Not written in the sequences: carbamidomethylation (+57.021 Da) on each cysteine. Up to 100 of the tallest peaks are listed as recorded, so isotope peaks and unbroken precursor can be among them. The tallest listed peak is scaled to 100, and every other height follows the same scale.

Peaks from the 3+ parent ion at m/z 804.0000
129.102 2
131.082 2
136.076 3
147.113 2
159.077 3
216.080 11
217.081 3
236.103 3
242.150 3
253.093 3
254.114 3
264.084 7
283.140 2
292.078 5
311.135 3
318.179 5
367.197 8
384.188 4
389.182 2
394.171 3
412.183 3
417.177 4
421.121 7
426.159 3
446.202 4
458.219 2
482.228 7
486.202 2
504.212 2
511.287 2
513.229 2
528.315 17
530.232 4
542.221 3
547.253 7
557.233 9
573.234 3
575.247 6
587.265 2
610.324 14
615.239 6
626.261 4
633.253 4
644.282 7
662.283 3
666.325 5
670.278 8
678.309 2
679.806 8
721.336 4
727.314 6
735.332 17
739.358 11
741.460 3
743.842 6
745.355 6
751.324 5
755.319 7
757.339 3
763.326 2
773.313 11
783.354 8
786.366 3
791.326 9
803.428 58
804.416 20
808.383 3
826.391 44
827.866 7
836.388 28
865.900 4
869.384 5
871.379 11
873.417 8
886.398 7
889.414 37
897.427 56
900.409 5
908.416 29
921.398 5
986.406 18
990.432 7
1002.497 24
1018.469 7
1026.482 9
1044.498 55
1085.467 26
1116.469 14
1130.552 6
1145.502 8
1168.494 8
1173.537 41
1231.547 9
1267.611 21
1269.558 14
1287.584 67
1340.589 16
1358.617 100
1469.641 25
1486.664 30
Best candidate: CMECGTPFCHQIGSGCPLGNK [0.99]
Modifications: only the fixed ones
Share of listed intensity explained: 17%
Bonds covered: 12 of 20
Residues the ladder does not order: C1-M2, C4-T6, P7-C9, G13-S14, G15-C16, P17-L18
Explained peaks: y9 889.414 | y15 2+ 836.388 | y10 1002.497 | y12 1267.611 | y5 528.315 | y20-H2O 2+ 1116.469 | y15-NH3 2+ 827.866 | b3 421.121 | a2 264.084 | y11 1130.552 | y7 745.355 | y3 318.179 | b2 292.078 | y1-H2O 129.102 | y5-NH3 511.287 | y2 2+ 131.082 | y1 147.113

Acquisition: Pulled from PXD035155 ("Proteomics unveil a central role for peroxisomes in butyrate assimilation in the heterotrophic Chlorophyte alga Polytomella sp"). Material from Polytomella sp. SAG 198.80 was analysed. Sample details: strain: SAG 198.80; material: cells; medium: HBP medium with butyrate (1 gC/L); time: exponential growth phase. The digest was prepared with trypsin. Instrument: Q Exactive HF.